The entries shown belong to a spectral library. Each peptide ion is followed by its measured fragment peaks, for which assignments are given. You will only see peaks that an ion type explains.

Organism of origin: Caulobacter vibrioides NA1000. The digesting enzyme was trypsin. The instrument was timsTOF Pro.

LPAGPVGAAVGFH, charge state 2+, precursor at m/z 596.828
339.199 | 7.3 <b4+>
360.164 | 21.4 <y3+>
422.241 | 4.0 <internal PAGPV>
459.228 | 2.3 <y4+>
530.276 | 5.0 <y5+>
658.335 | 19.4 <y7+>
716.412 | 2.3 <b9-H2O+>
734.427 | 6.5 <b9+>
854.456 | 11.0 <y9+>
890.511 | 3.2 <b11+>
891.507 | 3.4 <b11+ iso1>
911.468 | 15.9 <y10+>
982.509 | 22.1 <y11+>
1079.561 | 74.6 <y12+>
1192.650 | 100.0 <precursor+>
Confidence: near certain